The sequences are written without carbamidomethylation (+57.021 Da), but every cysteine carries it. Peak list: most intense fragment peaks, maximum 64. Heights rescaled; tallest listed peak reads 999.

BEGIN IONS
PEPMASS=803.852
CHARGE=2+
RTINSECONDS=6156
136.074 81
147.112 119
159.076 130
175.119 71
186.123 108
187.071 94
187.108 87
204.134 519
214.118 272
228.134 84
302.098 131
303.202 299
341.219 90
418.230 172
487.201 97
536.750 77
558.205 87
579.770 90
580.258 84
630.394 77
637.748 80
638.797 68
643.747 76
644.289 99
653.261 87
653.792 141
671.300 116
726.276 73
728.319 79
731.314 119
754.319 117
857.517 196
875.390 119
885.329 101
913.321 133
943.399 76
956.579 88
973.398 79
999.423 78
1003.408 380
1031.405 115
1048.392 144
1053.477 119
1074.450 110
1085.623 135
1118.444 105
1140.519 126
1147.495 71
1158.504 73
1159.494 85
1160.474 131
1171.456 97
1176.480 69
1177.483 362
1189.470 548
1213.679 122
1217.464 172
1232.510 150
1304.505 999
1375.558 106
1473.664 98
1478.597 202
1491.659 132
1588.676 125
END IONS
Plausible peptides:
* DADFSPIEYLDVGK, carrying a calcium ion in place of two protons (+37.947 Da) at an undetermined site 0.90
From protein: Cytosol aminopeptidase (g.23098, A0A1B6G7K8); Neutral mass: 1605.689 Da
Marked peaks: imm Y = 136.074; y1 = 147.112; a2 = 159.076; y2-18 = 186.123; b2 = 187.071; y2-17 = 187.108; y2 = 204.134; b3 = 302.098; y3 = 303.202; y4 = 418.230; y10^2 = 579.770; b7-18 = 728.319; a8 = 885.329; b8 = 913.321; y10-18 = 1140.519; b10-18 = 1171.456; b10 = 1189.470; b11 = 1304.505; y13-18 = 1473.664; y13 = 1491.659

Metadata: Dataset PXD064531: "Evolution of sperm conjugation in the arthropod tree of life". Experimental condition: organism: Cuerna striata; material: spermatostyles (pooled from several males); extract: SDS-PAGE gel slice, in-gel tryptic digest; fraction: gel slice 3. Proteolysis: trypsin. Measured on Orbitrap Fusion Lumos.